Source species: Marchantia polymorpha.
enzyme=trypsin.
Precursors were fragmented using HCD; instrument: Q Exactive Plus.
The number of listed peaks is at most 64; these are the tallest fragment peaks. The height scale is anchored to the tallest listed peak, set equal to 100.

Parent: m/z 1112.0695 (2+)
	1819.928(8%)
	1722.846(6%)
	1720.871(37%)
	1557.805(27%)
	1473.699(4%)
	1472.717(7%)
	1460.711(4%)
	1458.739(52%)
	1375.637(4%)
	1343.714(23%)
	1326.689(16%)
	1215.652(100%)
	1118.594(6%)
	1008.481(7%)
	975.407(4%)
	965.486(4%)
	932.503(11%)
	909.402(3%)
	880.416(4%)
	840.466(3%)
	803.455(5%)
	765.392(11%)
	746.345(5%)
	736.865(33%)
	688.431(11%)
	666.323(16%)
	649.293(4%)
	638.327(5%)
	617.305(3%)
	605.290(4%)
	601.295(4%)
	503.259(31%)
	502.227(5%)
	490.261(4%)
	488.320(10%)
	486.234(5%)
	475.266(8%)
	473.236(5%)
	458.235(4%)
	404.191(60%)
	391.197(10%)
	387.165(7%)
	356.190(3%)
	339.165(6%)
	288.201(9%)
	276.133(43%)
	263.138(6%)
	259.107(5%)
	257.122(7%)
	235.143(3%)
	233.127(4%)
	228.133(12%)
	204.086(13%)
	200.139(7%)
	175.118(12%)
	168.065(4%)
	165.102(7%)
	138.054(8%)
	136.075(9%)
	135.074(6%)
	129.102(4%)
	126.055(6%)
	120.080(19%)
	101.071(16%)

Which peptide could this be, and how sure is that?
FQQVYVDQPSVEDTVSILR, 99%

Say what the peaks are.
101.071 [imm. Q], 120.080 [imm. F], 136.075 [imm. Y], 175.118 [y1], 200.139 [QV-CO internal], 228.133 [QV internal], 235.143 [VY-CO internal], 257.122 [QQ internal], 259.107 [b2-NH3], 263.138 [VY internal], 276.133 [b2], 288.201 [y2], 356.190 [QQV internal], 387.165 [b3-NH3], 391.197 [QVY internal], 404.191 [b3], 475.266 [a4], 486.234 [b4-NH3], 488.320 [y4], 490.261 [QVYV internal], 503.259 [b4], 638.327 [a5], 649.293 [b5-NH3], 666.323 [b5], 688.431 [y6], 765.392 [b6], 803.455 [y7], 880.416 [b7], 932.503 [y8], 1008.481 [b8], 1118.594 [y10], 1215.652 [y11], 1326.689 [y12-NH3], 1343.714 [y12], 1458.739 [y13], 1557.805 [y14], 1720.871 [y15], 1819.928 [y16]

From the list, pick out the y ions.
y1, y2, y4, y6, y7, y8, y10, y11, y12, y13, y14, y15 and y16.

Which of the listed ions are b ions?
b2, b3, b4, b5, b6, b7 and b8.

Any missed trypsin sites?
No.